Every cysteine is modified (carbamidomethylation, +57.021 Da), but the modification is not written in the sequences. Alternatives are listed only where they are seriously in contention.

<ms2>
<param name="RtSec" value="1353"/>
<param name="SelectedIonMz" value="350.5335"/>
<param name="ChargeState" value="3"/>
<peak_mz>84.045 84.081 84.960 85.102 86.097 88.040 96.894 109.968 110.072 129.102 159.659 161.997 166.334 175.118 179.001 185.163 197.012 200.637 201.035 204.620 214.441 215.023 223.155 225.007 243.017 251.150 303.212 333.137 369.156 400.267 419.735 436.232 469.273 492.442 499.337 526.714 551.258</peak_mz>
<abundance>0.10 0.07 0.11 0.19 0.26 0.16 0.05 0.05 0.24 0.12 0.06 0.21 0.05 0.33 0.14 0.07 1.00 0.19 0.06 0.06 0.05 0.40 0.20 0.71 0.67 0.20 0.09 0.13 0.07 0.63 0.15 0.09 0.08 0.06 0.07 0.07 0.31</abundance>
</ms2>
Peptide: HIGQDVPKR [secure, 99%]
Elemental formula: C45H76N16O13
Monoisotopic mass: 1048.5778 Da
Error: +0.9 ppm
Backbone bonds with an ion: 6 of 8
Measured neutral mass: 1048.579 Da
Explained peaks:
| m/z | ion |
|---|---|
| 84.045 | imm. Q-NH3 |
| 84.081 | imm. K-NH3 |
| 86.097 | imm. L/I |
| 88.040 | imm. D |
| 110.072 | imm. H |
| 175.118 | y1 |
| 200.637 | y3(2+) |
| 223.155 | a2 |
| 251.150 | b2 |
| 303.212 | y2 |
| 400.267 | y3 |
| 436.232 | b4 |
| 499.337 | y4 |
| 551.258 | b5 |

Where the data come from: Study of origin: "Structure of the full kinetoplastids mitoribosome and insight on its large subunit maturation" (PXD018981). Species in the dataset: Leishmania tarentolae and Trypanosoma cruzi cruzi. Proteins were digested with trypsin. MS used: Q Exactive.